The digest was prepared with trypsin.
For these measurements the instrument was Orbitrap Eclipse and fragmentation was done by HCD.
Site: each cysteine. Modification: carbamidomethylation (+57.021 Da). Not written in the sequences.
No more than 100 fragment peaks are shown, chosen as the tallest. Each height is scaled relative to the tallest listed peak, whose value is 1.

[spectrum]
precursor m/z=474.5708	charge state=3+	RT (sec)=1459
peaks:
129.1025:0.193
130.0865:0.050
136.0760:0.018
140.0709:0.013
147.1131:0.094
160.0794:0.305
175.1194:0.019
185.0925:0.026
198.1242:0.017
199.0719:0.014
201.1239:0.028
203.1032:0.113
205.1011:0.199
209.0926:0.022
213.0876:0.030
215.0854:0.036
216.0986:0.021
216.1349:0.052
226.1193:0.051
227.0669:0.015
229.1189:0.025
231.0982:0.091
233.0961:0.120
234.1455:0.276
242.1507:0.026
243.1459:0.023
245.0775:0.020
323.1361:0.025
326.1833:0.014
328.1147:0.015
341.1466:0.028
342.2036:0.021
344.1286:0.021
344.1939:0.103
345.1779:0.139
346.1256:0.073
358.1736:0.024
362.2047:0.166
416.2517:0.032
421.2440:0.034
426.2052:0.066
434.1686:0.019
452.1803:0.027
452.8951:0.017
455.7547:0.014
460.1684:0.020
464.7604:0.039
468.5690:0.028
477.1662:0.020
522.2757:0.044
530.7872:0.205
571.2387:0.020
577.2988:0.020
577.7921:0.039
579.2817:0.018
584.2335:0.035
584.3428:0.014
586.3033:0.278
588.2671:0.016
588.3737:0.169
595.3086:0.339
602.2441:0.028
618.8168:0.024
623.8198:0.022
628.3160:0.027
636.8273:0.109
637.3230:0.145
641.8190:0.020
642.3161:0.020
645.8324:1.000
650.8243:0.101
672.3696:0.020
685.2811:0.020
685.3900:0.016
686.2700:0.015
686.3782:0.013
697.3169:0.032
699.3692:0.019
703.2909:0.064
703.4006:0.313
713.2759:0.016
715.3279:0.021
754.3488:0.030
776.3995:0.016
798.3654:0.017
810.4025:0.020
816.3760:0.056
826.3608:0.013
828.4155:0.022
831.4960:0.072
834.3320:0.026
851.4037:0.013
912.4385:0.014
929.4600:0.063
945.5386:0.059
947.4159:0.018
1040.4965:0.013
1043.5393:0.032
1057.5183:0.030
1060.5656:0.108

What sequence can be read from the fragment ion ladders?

Precursor m/z 474.5708, charge 3+, neutral mass 1420.691 Da.

The y series is read from the C-terminus and starts from water plus a proton (19.018):
y1 147.1131: +128.0953 = K
y2 234.1455: +87.0324 = S
y3 362.2047: +128.0592 = Q
y5 588.3737: +226.1690 = possibly L/I + L/I
y6 703.4006: +115.0269 = D
y7 831.4960: +128.0954 = K
y8 945.5386: +114.0426 = N
y9 1060.5656: +115.0270 = D
Going from the last y ion to the whole peptide (MH+): 361.13 = a gap (residues unknown)

The b ions, taken from the N-terminus, build up from a proton (1.007):
b2 233.0961: +232.0888 = a gap, perhaps M + T
b4 477.1662: +244.0701 = a gap, perhaps D + E, or M(+15.99) + P
b 834.3320: +357.1658 = a gap (residues unknown)
b 947.4159: +113.0839 = L/I

Given the precursor mass, the b ion at 233.0961 and the y ion at 1060.5656 break bonds that are 129.04 apart: E
Given the precursor mass, the b ion at 947.4159 and the y ion at 362.2047 break bonds that are 113.08 apart: L/I

Reading, N- to C-terminus: (232.0888 Da)EDNKDLLQSK (unresolved stretches are given as masses). L is written for L/I.

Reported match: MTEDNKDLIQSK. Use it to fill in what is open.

232.0888 = MT (calculated 232.088)
Calculated mass 1420.687 Da; observed 1420.691 Da.

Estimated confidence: very high, 99%
Ions assigned: [(129.1025, "y1-H2O"), (130.0865, "y1-NH3"), (147.1131, "y1"), (201.1239, "internal DL-CO"), (203.1032, "internal TE-CO"), (205.1011, "a2"), (213.0876, "internal TE-H2O"), (215.0854, "b2-H2O"), (216.0986, "internal QS"), (216.1349, "y2-H2O"), (227.0669, "internal ED-H2O"), (229.1189, "internal DL"), (231.0982, "internal TE"), (233.0961, "b2"), (234.1455, "y2"), (242.1507, "internal IQ"), (243.1459, "internal NK"), (245.0775, "internal ED"), (328.1147, "internal TED-H2O"), (342.2036, "internal DLI"), (344.1286, "b3-H2O"), (344.1939, "y3-H2O"), (345.1779, "y3-NH3"), (346.1256, "internal TED"), (358.1736, "internal DNK"), (362.2047, "y3"), (416.2517, "y7++"), (460.1684, "internal TEDN"), (464.7604, "y8-NH3++"), (468.5690, "p-H2O+++"), (477.1662, "b4"), (522.2757, "y9-NH3++"), (530.7872, "y9++"), (586.3033, "y10-H2O++"), (588.3737, "y5"), (595.3086, "y10++"), (636.8273, "y11-H2O++"), (637.3230, "y11-NH3++"), (645.8324, "y11++"), (685.3900, "y6-H2O"), (686.3782, "y6-NH3"), (703.4006, "y6"), (831.4960, "y7"), (834.3320, "b7"), (945.5386, "y8"), (947.4159, "b8"), (1043.5393, "y9-NH3"), (1060.5656, "y9")]